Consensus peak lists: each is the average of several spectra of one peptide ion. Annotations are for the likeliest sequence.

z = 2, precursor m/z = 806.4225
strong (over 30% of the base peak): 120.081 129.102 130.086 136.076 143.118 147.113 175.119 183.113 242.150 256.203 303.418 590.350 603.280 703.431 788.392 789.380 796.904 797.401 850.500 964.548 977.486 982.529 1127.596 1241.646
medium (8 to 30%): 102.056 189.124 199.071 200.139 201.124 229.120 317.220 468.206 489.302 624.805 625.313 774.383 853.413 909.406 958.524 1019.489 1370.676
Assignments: y1 = 147.113; y3 = 317.220; y5 = 489.302; y6 = 590.350; y7 = 703.431; y8 = 850.500; y9 = 964.548; y10 = 1127.596; y11 = 1241.646; y12 = 1370.676; b3 = 242.150; b8 = 909.406; y1-H2O = 129.102; y1-NH3 = 130.086; b5-NH3 = 468.206; precursor-H2O^2 = 797.401; immonium E = 102.056; immonium F = 120.081; immonium Y = 136.076
Suggested sequence: AGIENYNFITTAGLK (very high)
Mods: none; Monoisotopic mass: 1610.8304 Da; Intensity explained: 53%

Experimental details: Species: Escherichia coli. The data were collected using HCD fragmentation.